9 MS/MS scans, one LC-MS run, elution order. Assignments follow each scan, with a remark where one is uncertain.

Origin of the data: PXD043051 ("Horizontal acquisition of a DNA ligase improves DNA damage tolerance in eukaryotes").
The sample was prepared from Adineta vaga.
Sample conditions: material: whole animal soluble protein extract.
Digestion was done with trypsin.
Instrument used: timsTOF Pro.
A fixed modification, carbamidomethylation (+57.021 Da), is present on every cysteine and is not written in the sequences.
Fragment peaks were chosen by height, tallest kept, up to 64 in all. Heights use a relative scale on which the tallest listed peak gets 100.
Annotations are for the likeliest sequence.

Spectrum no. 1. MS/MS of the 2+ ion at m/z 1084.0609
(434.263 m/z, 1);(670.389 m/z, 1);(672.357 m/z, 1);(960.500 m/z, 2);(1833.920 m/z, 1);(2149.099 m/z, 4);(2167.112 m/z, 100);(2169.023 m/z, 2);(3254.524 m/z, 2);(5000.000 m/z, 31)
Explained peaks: 434.26: y4, 670.39: y6, 960.50: b19++, 2167.11: parent
First choice: AGESNVYTIGTIGPHHVVSTK
Assignment confidence: 60%
Other contenders: other - 40%

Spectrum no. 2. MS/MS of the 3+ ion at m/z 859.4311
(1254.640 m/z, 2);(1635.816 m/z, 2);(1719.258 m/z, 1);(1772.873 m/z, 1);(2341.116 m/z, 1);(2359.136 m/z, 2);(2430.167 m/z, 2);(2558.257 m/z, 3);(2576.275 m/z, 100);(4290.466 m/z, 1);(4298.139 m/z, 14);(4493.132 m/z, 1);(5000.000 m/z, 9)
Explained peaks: 1254.64: y11, 1635.82: b14, 1772.87: b15, 2359.14: b20, 2430.17: b21, 2341.12: b20-H2O, 2576.28: parent
First choice: TRDNQIHTLQDEIAHQDETIAK
Assignment confidence: 60%
Other contenders: other - 40%

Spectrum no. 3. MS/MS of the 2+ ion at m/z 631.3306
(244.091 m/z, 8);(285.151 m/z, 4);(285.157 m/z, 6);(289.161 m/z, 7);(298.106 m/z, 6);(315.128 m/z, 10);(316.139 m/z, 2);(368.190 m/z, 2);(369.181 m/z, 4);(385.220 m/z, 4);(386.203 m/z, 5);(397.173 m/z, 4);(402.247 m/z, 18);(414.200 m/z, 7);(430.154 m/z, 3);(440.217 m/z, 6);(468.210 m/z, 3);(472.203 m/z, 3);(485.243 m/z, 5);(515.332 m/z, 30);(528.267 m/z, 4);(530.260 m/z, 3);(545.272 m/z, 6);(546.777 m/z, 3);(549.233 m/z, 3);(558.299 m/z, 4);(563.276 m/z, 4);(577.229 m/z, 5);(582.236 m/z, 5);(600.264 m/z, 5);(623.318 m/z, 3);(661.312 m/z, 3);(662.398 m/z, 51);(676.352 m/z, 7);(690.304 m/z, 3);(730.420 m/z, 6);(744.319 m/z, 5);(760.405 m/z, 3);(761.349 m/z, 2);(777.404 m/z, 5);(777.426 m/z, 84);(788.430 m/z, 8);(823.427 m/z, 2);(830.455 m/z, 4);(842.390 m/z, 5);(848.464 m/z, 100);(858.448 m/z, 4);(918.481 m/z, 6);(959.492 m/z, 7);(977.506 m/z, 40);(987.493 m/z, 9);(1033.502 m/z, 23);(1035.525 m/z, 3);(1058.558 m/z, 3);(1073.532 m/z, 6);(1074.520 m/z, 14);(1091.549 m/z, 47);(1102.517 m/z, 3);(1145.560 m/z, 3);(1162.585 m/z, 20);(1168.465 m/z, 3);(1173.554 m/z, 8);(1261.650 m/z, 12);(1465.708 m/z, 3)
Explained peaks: 289.16: y2, 402.25: y3, 515.33: y4, 662.40: y5, 777.43: y6, 848.46: y7, 977.51: y8, 1091.55: y9, 1162.59: y10, 285.16: b3, 414.20: b4, 600.26: b6, 385.22: y3-NH3, 760.41: y6-NH3, 830.46: y7-H2O, 959.49: y8-H2O, 1073.53: y9-H2O, 1074.52: y9-NH3, 1145.56: y10-NH3, 397.17: b4-NH3, 468.21: b5-NH3, 386.20: a4, 1261.65: parent, 244.09: int(NE), 315.13: int(ANE), 430.15: int(NEAD)
First choice: VANEADFILNR
Assignment confidence: 99%

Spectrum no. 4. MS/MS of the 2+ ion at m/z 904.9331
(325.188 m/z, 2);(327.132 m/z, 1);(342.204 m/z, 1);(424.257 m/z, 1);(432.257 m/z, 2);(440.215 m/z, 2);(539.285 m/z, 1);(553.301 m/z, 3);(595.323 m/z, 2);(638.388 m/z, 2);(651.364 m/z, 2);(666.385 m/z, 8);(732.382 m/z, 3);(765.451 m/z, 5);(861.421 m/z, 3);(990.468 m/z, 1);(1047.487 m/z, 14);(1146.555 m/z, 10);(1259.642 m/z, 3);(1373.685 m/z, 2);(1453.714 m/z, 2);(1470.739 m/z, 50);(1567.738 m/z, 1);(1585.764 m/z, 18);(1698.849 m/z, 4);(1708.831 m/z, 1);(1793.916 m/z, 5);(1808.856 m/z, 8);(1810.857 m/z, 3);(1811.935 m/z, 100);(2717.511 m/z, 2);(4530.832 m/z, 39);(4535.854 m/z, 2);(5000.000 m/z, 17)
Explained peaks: 651.36: b6-H2O, 1808.86: parent
First choice: HFIATVSPDCIYEEK
Assignment confidence: 60%
Other contenders: other - 40%

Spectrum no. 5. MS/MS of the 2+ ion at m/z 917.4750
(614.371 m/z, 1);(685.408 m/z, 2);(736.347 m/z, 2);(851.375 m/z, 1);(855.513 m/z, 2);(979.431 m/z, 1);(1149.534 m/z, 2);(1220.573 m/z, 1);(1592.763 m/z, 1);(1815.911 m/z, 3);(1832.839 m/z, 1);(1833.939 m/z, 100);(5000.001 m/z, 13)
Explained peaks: 736.35: y6, 851.38: y7, 979.43: y8, 1149.53: y10, 1220.57: y11, 1592.76: y14, 614.37: b5, 685.41: b6, 855.51: b8, 1833.94: parent
First choice: KLLQMAGIQDCWTAAK
Assignment confidence: 90%

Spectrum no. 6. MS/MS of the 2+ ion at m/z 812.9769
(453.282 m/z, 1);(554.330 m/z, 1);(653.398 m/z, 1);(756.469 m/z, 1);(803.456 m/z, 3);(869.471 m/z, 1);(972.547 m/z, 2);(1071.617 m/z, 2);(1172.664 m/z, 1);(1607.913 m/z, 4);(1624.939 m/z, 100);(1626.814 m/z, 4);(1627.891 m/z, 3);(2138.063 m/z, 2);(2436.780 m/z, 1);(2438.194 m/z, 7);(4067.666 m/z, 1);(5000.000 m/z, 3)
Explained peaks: 756.47: y7, 972.55: y9, 1071.62: y10, 1172.66: y11, 453.28: b5, 554.33: b6, 653.40: b7, 869.47: b9, 1624.94: parent
First choice: KGGPLTVTDANLILGR
Assignment confidence: 90%

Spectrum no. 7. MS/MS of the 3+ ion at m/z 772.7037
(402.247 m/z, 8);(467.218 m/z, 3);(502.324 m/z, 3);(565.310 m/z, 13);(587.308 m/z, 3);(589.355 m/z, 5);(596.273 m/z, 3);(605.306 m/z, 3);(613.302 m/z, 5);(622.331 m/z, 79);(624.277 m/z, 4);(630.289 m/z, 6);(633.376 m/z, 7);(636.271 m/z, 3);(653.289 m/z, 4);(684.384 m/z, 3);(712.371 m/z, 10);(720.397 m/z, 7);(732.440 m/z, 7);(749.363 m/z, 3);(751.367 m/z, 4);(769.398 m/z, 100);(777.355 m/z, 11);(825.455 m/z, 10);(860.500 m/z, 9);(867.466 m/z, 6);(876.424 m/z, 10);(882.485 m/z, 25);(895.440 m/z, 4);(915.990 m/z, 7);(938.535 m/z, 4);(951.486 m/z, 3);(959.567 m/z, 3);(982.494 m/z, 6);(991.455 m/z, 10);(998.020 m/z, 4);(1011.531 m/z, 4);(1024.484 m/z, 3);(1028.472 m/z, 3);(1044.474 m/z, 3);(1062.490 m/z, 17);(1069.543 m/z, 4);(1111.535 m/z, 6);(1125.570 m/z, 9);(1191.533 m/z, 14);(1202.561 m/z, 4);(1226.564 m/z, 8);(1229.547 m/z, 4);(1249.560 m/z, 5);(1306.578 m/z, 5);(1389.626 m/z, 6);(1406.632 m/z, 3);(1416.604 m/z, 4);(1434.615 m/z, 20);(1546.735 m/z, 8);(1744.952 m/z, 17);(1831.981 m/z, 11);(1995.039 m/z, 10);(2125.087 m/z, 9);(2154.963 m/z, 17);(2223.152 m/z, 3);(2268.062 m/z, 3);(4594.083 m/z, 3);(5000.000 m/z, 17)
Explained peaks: 402.25: y3, 565.31: y4, 622.33: y5, 769.40: y6, 882.49: y7, 1011.53: y8, 1125.57: y10, 630.29: b5, 777.36: b6, 876.42: b7, 991.46: b8, 1062.49: b9, 1191.53: b10, 596.27: b10++, 653.29: b12++, 1434.62: b13, 605.31: y5-NH3, 1044.47: b9-H2O, 1416.60: b13-H2O, 749.36: a6, 1406.63: a13
First choice: YTIDHFVDAEGGELFGYLNR
Assignment confidence: 99%

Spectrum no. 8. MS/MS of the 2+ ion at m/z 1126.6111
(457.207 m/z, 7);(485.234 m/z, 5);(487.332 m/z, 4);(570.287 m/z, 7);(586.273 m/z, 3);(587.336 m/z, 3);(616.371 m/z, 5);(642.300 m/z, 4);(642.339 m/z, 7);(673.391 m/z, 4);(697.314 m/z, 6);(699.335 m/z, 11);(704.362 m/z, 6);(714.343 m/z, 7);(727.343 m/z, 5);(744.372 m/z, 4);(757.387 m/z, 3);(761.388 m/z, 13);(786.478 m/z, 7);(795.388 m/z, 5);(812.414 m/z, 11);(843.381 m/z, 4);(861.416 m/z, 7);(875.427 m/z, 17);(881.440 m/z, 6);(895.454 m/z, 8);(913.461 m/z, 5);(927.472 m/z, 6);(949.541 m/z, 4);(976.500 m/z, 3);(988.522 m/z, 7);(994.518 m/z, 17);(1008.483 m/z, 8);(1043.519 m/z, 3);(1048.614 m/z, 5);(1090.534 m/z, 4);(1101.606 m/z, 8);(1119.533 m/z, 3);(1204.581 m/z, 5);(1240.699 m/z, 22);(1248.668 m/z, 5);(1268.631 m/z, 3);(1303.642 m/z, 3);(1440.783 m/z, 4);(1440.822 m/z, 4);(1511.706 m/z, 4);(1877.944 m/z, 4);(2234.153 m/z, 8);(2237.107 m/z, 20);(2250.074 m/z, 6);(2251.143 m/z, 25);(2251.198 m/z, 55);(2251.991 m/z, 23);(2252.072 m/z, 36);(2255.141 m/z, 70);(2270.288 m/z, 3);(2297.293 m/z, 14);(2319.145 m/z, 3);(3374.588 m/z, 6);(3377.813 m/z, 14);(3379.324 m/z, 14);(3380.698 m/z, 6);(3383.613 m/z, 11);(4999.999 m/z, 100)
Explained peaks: 642.34: y5, 927.47: y8, 1090.53: y9, 1204.58: y10, 1303.64: y11, 487.33: b4, 616.37: b5, 673.39: b6, 786.48: b7, 949.54: b8, 1048.61: b9
First choice: FLIIEGLYVNYGDICPLPR
Assignment confidence: 90%

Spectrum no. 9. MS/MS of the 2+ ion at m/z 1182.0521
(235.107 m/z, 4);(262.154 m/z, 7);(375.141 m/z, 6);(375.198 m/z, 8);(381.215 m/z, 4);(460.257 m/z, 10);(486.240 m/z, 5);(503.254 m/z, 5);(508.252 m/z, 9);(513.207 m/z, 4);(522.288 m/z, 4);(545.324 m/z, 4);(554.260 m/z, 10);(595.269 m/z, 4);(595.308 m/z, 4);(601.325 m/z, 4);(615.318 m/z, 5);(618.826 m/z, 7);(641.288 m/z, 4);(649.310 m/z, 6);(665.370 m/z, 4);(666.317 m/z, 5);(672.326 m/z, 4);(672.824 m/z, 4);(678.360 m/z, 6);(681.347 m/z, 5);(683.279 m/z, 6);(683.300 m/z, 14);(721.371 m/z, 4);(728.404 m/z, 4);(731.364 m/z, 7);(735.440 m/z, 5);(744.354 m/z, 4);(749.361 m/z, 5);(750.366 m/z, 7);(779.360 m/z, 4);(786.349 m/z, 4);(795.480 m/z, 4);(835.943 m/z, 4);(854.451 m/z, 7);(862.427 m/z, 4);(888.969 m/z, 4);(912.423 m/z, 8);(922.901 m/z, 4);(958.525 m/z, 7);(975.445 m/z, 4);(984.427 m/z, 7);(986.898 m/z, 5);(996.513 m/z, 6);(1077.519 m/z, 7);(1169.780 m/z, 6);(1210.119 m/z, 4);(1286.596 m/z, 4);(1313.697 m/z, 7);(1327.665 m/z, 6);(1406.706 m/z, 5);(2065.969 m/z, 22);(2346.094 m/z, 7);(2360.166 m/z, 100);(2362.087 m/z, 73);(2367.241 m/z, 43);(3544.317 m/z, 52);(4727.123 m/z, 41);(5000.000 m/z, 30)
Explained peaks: 262.15: y2, 554.26: y4, 683.30: y5, 1286.60: y10, 2065.97: y17, 508.25: b4, 666.32: b6, 1077.52: b9, 779.36: y6-NH3, 649.31: b6-NH3, 749.36: b7-H2O, 912.42: b8-H2O
First choice: [-17.0265]-QWPIGTTYFVDEFIEEYSR
Assignment confidence: 90%